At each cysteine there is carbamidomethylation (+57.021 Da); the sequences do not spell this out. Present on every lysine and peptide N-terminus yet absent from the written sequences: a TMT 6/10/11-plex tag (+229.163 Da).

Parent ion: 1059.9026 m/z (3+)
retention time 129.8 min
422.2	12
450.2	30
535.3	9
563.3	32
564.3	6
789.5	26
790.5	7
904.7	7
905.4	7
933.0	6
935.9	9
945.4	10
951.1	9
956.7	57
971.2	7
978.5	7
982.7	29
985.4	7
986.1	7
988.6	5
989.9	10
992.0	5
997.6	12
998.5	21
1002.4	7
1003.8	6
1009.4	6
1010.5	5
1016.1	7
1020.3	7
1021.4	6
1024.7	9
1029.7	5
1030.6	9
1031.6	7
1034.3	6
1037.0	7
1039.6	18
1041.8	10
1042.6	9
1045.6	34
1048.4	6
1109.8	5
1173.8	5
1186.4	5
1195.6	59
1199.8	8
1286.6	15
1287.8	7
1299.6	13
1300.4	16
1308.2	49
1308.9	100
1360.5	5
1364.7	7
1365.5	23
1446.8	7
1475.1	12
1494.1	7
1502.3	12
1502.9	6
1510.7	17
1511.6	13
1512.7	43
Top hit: GYLPEPVTVTWNSGTLTNGVRTFPSVR
Confidence: 0.90
Molecular formula: C141[13C]4H226N37[15N]O42 | Precursor error: +1.2 ppm | Intensity explained: 30% | Stretches of unproven order: G1-Y2, P4-E5, P6-V7, T8-T10, W11-V26
Peaks accounted for: 422.2 a2, 450.2 b2, 535.3 a3, 563.3 b3, 564.3 b3 13C, 789.5 b5, 790.5 b5 13C, 985.4 b7, 1195.6 y22++, 1286.6 b10, 1287.8 b10 13C, 1308.2 y24++, 1364.7 y25++, 1502.3 b26++

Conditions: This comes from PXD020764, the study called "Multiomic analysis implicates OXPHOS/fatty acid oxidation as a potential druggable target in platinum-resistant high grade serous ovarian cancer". Source organism: Homo sapiens. Sample conditions: material: cells; health: high grade serous ovarian cancer; extract: acetyl-lysine peptide enrichment (acetylome); multiplexed conditions: cell line pairs (platinum-sensitive and resistant), carboplatin 8 h, 24 h or vehicle, plus bridge channel. Proteins were subjected to digestion with trypsin. Fragment spectra were generated by CID and measured on Orbitrap Fusion. Expect fragment mass errors of up to 0.5 m/z.